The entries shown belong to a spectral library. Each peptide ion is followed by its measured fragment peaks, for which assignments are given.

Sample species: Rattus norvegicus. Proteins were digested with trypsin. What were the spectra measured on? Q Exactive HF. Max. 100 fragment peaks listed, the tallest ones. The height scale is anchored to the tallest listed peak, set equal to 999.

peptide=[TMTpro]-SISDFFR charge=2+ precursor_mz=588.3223
110.071 127
112.087 24 immonium R-NH3
115.087 22
116.071 20
120.081 253 immonium F
136.076 20
158.092 54 y1-NH3
175.119 212 y1
190.097 26
199.108 13
201.123 11
226.082 13
230.170 41
233.180 20
243.134 12
267.149 31
295.144 13
296.160 12
305.161 67 y2-NH3
305.215 41 whole tag
322.188 26 y2
323.226 25
350.134 17 int SDF
353.180 13
388.288 17
390.304 28
392.246 45 b1
404.283 10
418.299 137
440.284 16
451.320 56
452.229 32 y3-NH3
467.224 16
469.256 413 y3
481.204 21
498.231 18
505.328 36 b2
527.362 54
539.869 10
548.374 24
551.293 15
555.357 381
567.256 17 y4-NH3
573.317 10
578.256 41
579.317 14 p-H2O^2
584.281 18 y4
592.363 20 b3
595.284 79
635.405 11
640.447 33
654.285 11 y5-NH3
668.442 143
671.313 19 y5
689.379 13 b4-H2O
707.389 310 b4
781.525 64
784.398 22 y6
826.461 24 a5
854.458 94 b5
871.431 22
910.568 127
925.441 11
928.453 18
943.467 24
946.475 44
960.485 13
985.485 11
996.494 11
997.477 91
1002.495 216
1015.502 766
1018.660 16
1020.518 999
1045.505 131
1066.657 32
1149.694 19
1174.777 26
1175.637 497 p
Reliability: secure

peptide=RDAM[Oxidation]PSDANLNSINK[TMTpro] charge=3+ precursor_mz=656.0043
110.071 112
136.076 50
155.118 29
168.077 40
173.128 89 int SI-CO
175.119 68
183.113 31 int SI-H2O
184.072 27 int NS-H2O
186.087 53 int AN
187.071 26 int DA
200.139 51 int NL-CO
201.124 24 int SI
202.082 91 int NS
228.134 43 int NL
230.170 87
232.177 29
233.180 44
268.129 23
270.145 37
282.108 26 int PSD-H2O
297.156 44 int LNS-H2O
300.117 73 int PSD
305.215 176 whole tag
315.166 40 int LNS
323.225 268
343.174 28 b3
371.156 21 int PSDA
388.288 171
395.163 39 b7^2
398.217 54
426.210 64 b4-CH4SO
430.682 57 b8^2
451.320 346 y1
461.305 25
485.199 42 int PSDAN
490.208 432 b4
512.246 38
547.355 33 y2-H2O
548.337 112 y2-NH3
564.360 44
565.363 999 y2
576.331 44
635.779 32 b12-H2O^2
641.824 32
674.294 53 b6
678.447 170 y3
683.384 23
725.322 145 b7-CH4SO
765.479 183 y4
771.308 52 b7-H2O
789.320 301 b7
796.359 72 b8-CH4SO
797.409 31
812.418 51 y12^2
860.357 216 b8
861.511 30 y5-H2O
862.496 60 y5-NH3
879.522 117 y5
882.405 43
910.401 274 b9-CH4SO
929.379 38
946.404 64 a9
957.375 28 b9-NH3
974.399 770 b9
988.518 37
995.490 122
1023.484 96 b10-CH4SO
1040.513 22
1059.490 123 a10
1086.555 45
1087.482 286 b10
1092.569 38
1101.175 28
1110.614 23
1137.528 70 b11-CH4SO
1150.689 188
1153.599 43
1155.606 22
1178.547 26
1196.564 22
1201.526 52 b11
1206.548 96
1224.562 28 b12-CH4SO
1246.690 183
1253.523 43
1270.545 81 b12-H2O
1272.659 60
1288.559 88 b12
1310.725 123
1310.823 239
1435.723 64
1594.793 66
1680.823 157
1780.900 36
1836.916 29
1946.963 51
2207.363 22
2210.373 22
2361.481 87
2366.494 28
Reliability: secure

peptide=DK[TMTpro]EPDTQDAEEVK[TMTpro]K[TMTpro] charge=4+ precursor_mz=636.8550
110.071 528
119.081 40
120.081 41
175.119 186
185.092 65
194.647 69
200.139 44
209.092 52
213.087 283
230.113 61
230.170 158
232.177 36
233.180 42
296.124 70 int PDT-H2O
305.215 238 whole tag
314.134 111 int PDT
323.225 307
331.161 39
345.140 39 int DTQ
370.172 110
376.288 42
387.198 40
388.288 153
404.283 250
424.183 41
442.193 43 int PDTQ
451.320 272 y1
461.304 89
515.257 69
520.344 56 a2
539.209 46
548.337 513 b2
557.220 93 int PDTQD
562.352 89
600.404 67
602.289 92
649.384 170 a3
677.379 999 b3
689.321 122
723.487 68
740.462 38
768.946 33 y8-H2O^2
776.354 264
827.569 36
845.373 51
863.385 635
883.622 314 y2
885.990 63 y10^2
889.459 170 b5
914.529 42
972.498 36 b6-H2O
976.466 186
982.690 280 y3
990.505 79 b6
1062.680 166
1085.656 190
1090.511 145
1093.727 37 y4-H2O
1111.733 360 y4
1151.677 57
1155.690 154
1165.629 74
1222.766 76 y5-H2O
1227.570 49
1240.776 452 y5
1246.765 151
1266.707 110
1270.720 203
1289.808 160
1299.784 72
1311.813 545 y6
1317.803 676
1377.735 35
1414.724 38
1426.840 788 y7
1426.866 149
1454.861 346
1537.874 164 y8-NH3
1540.908 101
1554.900 196 y8
1568.903 524
1653.994 59
1655.947 163 y9
1681.992 34
1710.902 34
1734.931 38
1751.006 65
1752.967 139 y10-H2O
1769.024 120
1850.009 139 y11-H2O
1868.026 160 y11
1907.972 38
1908.096 95
2141.092 138
2389.246 84
2543.359 43
2858.540 47
2868.576 61
3020.688 115
3023.698 80
Reliability: probable

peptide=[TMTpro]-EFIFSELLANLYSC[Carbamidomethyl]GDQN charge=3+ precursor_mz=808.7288
120.081 487 immonium F
136.076 130 immonium Y
159.092 28
171.077 23
173.056 37 int GD
183.113 16
183.149 19
185.128 27 int LA
186.087 58 int AN
199.071 83 int SE-H2O
199.181 27 int LL-CO
200.139 57 int NL-CO
211.144 31
214.082 24
215.139 18 int EL-CO
217.082 71 int SE
217.097 121 int FS-H2O
218.059 35 int C[Carbamidomethyl]G
220.075 17 int SC[Carbamidomethyl]-CO
226.082 49
227.066 89
227.103 16
227.176 30 int LL
227.338 30
228.135 41 int NL
230.170 39
233.181 26
235.108 19 int FS
242.150 17
243.109 106 y2-H2O
243.134 20 int EL
244.093 181 y2-NH3
248.070 64 int SC[Carbamidomethyl]
248.194 31
261.119 73 y2
299.171 81 int LAN
301.114 21 int GDQ
305.215 48 whole tag
318.145 21
330.167 31 int SEL
333.087 108 int C[Carbamidomethyl]GD
346.140 67
347.708 51
348.257 559
350.113 30
359.120 31 y3-NH3
366.268 66
391.198 32 int NLY
412.256 30 int LLAN
416.140 25 y4-NH3
417.214 21
420.119 80 int SC[Carbamidomethyl]GD
434.258 81 b1
437.145 21
446.234 31
446.749 24
451.320 164
461.144 52 int C[Carbamidomethyl]GDQ
506.278 17
513.140 16
530.167 19
538.351 25
548.176 40
548.372 40
564.404 48
576.172 40 y5-NH3
580.324 28
581.326 329 b2
583.182 31
593.198 49 y5
600.210 17
662.221 21 y6-H2O
663.207 27 y6-NH3
666.414 51 a3
680.232 47 y6
693.407 68
694.410 912 b3
711.240 17
813.485 20 a4
840.474 21
841.478 610 b4
843.295 26 y7
891.488 28
892.490 56
910.500 513 b5-H2O
928.510 279 b5
1005.573 123
1029.559 73 a6
1039.542 543 b6-H2O
1057.553 999 b6
1072.497 24
1104.645 85
1142.639 19 a7
1152.627 23 b7-H2O
1170.638 566 b7
1175.679 56
1283.722 134 b8
1354.760 84 b9
1468.807 30 b10
1581.883 120 b11
Reliability: secure

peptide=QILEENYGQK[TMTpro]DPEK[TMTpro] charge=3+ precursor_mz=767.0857
110.071 72
136.076 41 immonium Y
169.134 47
175.119 19
196.144 139
197.128 186
214.155 475 a2
215.139 32 int LE-CO
224.139 91 b2-H2O
225.123 29 b2-NH3
230.170 131
232.177 19
233.181 24
241.082 25 int EE-H2O
242.150 151 b2
243.134 125 int LE
244.093 16 int EN
259.093 46 int EE
305.215 115 whole tag
323.225 114
337.223 52 b3-H2O
338.208 84 b3-NH3
355.124 38 int EEN-H2O
355.234 52 b3
372.177 43 int LEE
373.135 26 int EEN
388.288 102
451.320 218 y1
466.267 50 b4-H2O
467.247 30 b4-NH3
484.277 21 b4
486.219 18 int LEEN
548.337 70 int K[TMTpro]D
580.363 66 y2
595.308 23 b5-H2O
617.869 16
618.391 37 int GQK[TMTpro]
659.405 19 y3-H2O
677.415 999 y3
680.338 22
681.391 17
709.350 33 b6-H2O
716.392 20
726.369 24
733.417 228 int GQK[TMTpro]D
739.365 35
774.433 26 y4-H2O
793.446 47
863.439 19
873.402 38 b7-NH3
896.479 108
993.499 16
1010.523 89
1024.538 24
1054.546 18
1064.549 21
1069.625 46
1122.544 25
1139.565 85
1180.660 26
1224.745 158 y5
1249.691 58
1251.589 26
1253.704 111
1266.665 21
1268.604 73
1335.780 29 y6-NH3
1351.801 61
1376.626 20
1381.691 109
1392.803 28 y7-NH3
1409.825 362 y7
1412.750 19
1416.770 69
1448.704 20
1530.813 77
1532.847 94
1572.890 168 y8
1582.874 137
1587.799 18
1604.823 77 b11-H2O
1641.837 41
1655.838 22
1660.851 47
1686.932 161 y9
1788.900 44
1797.962 37 y10-H2O
1815.974 122 y10
1897.961 31
1901.981 71
1909.982 16
1927.003 31 y11-H2O
1945.018 130 y11
2041.085 36 y12-NH3
2058.101 182 y12
2121.103 24
2125.112 74
2143.069 114
2239.133 30
2281.229 89
Reliability: secure

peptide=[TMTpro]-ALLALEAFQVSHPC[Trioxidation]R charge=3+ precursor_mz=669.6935
110.071 117 immonium H
120.081 281 immonium F
136.076 25
157.134 22 int LA-CO
159.092 28
165.102 21
173.129 10
175.119 267 y1
185.128 25 int LA
191.118 28 int AF-CO
197.103 12
201.087 12 int EA
215.139 17 int LE-CO
219.113 14 int AF
230.170 22
243.134 62 int LE
276.134 51 int FQ
305.215 22 whole tag
314.171 30 int ALE
323.225 31
326.113 200 y2
336.097 24
341.193 80
347.171 18 int AFQ
348.257 23 a1
376.252 89 b1
406.139 10 y3-NH3
423.166 715 y3
435.199 11
440.282 13
451.320 66
461.340 14 a2
489.336 215 b2
542.214 31 y4-H2O
548.373 40
560.225 51 y4
564.405 20
574.425 22 a3
599.292 13
601.416 11
602.420 445 b3
633.390 11
645.462 21 a4
647.257 113 y5
672.454 19
673.457 999 b4
692.369 10
716.464 13
746.325 129 y6
758.546 13 a5
786.541 337 b5
856.373 21 y7-H2O
857.357 89 y7-NH3
874.384 30 y7
887.590 11 a6
915.584 230 b6
939.475 12
986.417 21
986.621 174 b7
1021.452 76 y8
1092.490 48 y9
1133.690 40 b8
1178.595 20
1203.519 13 y10-H2O
1221.533 16 y10
1261.749 13 b9
1429.842 12 b11-H2O
1612.849 33
1814.926 10
Reliability: probable